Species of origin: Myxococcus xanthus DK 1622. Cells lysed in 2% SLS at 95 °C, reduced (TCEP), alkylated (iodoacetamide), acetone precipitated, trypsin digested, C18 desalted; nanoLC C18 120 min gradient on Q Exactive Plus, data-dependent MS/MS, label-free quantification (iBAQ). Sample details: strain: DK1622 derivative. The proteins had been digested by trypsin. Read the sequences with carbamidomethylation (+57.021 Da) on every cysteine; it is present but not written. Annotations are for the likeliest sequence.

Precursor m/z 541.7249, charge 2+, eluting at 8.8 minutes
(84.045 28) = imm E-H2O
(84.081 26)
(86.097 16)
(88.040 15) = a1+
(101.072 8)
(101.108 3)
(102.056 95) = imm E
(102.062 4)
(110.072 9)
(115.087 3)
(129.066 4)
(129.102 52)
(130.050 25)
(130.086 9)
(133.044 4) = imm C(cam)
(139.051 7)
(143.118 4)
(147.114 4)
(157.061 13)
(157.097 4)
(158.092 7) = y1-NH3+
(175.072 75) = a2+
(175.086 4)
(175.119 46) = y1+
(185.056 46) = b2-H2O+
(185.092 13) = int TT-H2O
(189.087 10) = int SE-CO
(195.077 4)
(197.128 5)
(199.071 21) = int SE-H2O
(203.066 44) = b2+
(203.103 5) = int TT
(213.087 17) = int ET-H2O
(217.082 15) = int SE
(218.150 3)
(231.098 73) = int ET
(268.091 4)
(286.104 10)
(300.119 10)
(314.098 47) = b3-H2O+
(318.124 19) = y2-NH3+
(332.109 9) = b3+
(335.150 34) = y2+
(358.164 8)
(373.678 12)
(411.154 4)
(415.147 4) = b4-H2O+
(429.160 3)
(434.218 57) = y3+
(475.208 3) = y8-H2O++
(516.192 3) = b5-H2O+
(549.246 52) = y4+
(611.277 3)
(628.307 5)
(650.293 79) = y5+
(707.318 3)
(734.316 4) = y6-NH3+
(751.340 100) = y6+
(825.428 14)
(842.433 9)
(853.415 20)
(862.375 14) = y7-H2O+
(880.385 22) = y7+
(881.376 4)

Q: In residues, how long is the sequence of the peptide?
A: Its length is 9 residues.

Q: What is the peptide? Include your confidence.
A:
  DSETTDVCR (99%)

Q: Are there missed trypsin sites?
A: There are none.

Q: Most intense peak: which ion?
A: m/z 751.340 represents y6+, namely the last 6 residues (TTDVCR), charge 1+.

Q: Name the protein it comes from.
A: UDP-N-acetylglucosamine 1-carboxyvinyltransferase (murA, Q1D2Q7), residues 67 to 75.